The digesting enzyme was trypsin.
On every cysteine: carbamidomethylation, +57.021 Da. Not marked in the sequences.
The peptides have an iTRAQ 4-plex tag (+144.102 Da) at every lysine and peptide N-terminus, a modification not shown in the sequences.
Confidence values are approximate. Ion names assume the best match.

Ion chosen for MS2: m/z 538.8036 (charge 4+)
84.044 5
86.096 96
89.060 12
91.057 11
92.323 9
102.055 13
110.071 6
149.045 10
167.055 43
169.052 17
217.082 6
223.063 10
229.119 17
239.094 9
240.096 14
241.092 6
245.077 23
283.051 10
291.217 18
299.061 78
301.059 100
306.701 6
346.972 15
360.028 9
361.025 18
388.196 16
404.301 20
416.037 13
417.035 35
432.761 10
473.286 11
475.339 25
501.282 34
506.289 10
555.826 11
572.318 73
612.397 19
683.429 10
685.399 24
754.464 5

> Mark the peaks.
imm(E-H2O) (84.044), imm(L/I) (86.096), imm(E) (102.055), imm(H) (110.071), internal DE-CO (217.082), internal LD (229.119), internal DE (245.077), y1 (291.217), y4++ (306.701), b2 (388.196), y2 (404.301), a3 (473.286), y3 (475.339), b3 (501.282), y8++ (506.289), y9++ (555.826), b4 (572.318), y4 (612.397), y5 (683.429), b5 (685.399), y6 (754.464)

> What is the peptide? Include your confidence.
{"ENLALLDEVEQAAHALK": 0.99}

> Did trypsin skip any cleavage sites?
No missed sites.